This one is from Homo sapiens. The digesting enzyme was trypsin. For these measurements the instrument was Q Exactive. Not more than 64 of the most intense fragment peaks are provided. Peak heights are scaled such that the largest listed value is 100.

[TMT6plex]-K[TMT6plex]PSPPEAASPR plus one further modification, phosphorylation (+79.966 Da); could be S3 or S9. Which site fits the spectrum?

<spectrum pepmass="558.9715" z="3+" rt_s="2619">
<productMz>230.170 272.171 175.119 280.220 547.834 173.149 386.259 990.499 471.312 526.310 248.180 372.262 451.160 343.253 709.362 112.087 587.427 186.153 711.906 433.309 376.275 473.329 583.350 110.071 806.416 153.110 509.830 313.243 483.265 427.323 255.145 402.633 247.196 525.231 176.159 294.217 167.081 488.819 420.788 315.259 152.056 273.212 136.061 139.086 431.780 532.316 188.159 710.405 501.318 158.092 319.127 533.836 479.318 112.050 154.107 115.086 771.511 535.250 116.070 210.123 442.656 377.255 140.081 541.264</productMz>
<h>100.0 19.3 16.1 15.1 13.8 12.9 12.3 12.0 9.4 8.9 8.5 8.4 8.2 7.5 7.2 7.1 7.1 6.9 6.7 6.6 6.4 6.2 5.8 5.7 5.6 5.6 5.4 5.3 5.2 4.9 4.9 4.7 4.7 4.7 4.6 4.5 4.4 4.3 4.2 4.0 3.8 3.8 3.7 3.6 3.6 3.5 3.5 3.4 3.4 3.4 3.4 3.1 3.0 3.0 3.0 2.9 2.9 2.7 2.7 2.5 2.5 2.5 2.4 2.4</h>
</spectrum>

The peptide is [TMT6plex]-K[TMT6plex]PSPPEAAS[Phospho]PR; the site is S9. When tested against b3++ at 386.259, b6++ at 547.834 and b7++ at 583.350, the placement at S9 holds and the placement at S3 does not.

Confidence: 0.99
Marked peaks:
ion	m/z
y1	175.119
y2	272.171
b1	587.427
b1++	294.217
b3	771.511
b3++	386.259
b6++	547.834
b7++	583.350
y1-NH3	158.092
y2-NH3	255.145
y5-H3PO4	483.265
y7-H3PO4	709.362
y8-H3PO4	806.416
y10-H3PO4	990.499
b3-H2O++	377.255
precursor-H3PO4+++	526.310
R-NH3 immonium	112.087
whole tag	230.170